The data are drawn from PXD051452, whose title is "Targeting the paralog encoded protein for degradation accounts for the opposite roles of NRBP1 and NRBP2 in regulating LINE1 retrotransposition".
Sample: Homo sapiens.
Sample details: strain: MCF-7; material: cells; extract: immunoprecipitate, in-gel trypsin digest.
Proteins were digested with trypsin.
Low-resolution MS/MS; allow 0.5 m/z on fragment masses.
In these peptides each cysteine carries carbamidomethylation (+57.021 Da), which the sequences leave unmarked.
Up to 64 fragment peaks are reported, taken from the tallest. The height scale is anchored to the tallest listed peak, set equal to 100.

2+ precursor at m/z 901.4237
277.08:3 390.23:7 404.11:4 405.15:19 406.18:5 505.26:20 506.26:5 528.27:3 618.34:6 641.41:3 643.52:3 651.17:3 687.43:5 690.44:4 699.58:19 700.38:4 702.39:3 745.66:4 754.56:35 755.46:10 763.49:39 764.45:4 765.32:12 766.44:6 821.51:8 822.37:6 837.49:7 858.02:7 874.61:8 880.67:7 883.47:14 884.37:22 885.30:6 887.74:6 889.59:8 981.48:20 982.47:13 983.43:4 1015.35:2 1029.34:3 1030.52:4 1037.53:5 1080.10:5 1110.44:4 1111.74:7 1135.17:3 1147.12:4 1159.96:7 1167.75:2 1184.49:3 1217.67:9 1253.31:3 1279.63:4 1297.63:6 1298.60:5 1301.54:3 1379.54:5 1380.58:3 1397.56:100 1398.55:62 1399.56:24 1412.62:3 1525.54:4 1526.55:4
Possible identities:
  YIQPW(kyn)ESEFIDSQR: 0.85
Molecular formula: C81H116N20O27 | Calculated mass: 1800.8319 Da | Error: +0.5 ppm | Explained intensity: 64% | Bond coverage: 8 of 13 | Order taken from the database: Y1-I2, P4-W5, S7-E8, S12-R14
Explained peaks:
mz,ion
277.08,b2+
390.23,y3+
405.15,b3+
406.18,b3+ iso1
505.26,y4+
506.26,y4+ iso1
618.34,y5+
699.58,y11++
754.56,y12-H2O++
763.49,y12++
765.32,y6+
766.44,y6+ iso1
821.51,b6+
981.48,y8+
982.47,y8+ iso1
1037.53,b8+
1110.44,y9+
1184.49,b9+
1279.63,b10-H2O+
1297.63,b10+
1298.60,b10+ iso1
1379.54,y11-H2O+
1397.56,y11+
1398.55,y11+ iso1
1412.62,b11+